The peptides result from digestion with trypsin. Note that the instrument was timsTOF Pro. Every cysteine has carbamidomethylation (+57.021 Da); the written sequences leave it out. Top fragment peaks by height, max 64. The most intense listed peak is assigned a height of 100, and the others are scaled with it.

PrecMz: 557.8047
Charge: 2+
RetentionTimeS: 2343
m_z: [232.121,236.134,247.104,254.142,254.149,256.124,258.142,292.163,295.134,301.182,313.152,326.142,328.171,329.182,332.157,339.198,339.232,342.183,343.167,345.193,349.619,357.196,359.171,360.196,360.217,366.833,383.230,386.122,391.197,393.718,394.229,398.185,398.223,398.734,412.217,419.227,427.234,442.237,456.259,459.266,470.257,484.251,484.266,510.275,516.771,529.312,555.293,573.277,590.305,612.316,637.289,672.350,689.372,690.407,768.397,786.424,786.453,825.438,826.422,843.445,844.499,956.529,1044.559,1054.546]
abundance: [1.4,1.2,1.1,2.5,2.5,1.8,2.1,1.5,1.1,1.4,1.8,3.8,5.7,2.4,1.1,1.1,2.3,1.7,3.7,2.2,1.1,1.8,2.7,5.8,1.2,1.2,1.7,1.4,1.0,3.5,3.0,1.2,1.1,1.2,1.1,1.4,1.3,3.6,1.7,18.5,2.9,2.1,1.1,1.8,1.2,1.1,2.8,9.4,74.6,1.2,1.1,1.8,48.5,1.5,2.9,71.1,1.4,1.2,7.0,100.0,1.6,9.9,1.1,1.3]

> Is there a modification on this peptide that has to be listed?
Nope.

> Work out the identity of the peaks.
{"y3+ +QGR": 360.196, "y4+ +V": 459.266, "y5+ +M": 590.305, "y6+ +V": 689.372, "y6++": 345.193, "y7+ +P": 786.424, "y7++": 393.718, "y8+ +G": 843.445, "y9+ +L": 956.529, "b4+": 329.182, "y3-NH3+": 343.167, "y4-NH3+": 442.237, "y5-NH3+": 573.277, "y6-NH3+": 672.350, "y8-NH3+": 826.422, "y9-NH3++": 470.257, "b3-H2O+": 254.149, "SLG internal": 258.142, "MVQ internal": 359.171, "PVMV internal": 427.234, "PVMVQ internal": 555.293, "PVMVQG internal": 612.316}

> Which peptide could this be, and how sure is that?
1. ASLGPVMVQGR, confident, 99%

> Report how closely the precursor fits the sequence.
The m/z should be 557.8055 in theory, so the error is -1.4 ppm.

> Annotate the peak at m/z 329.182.
m/z 329.182, ion b4+, the first 4 residues (ASLG), charge 1+.

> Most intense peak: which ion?
m/z 843.445, ion y8+, the last 8 residues (GPVMVQGR), charge 1+.

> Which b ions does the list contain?
b4.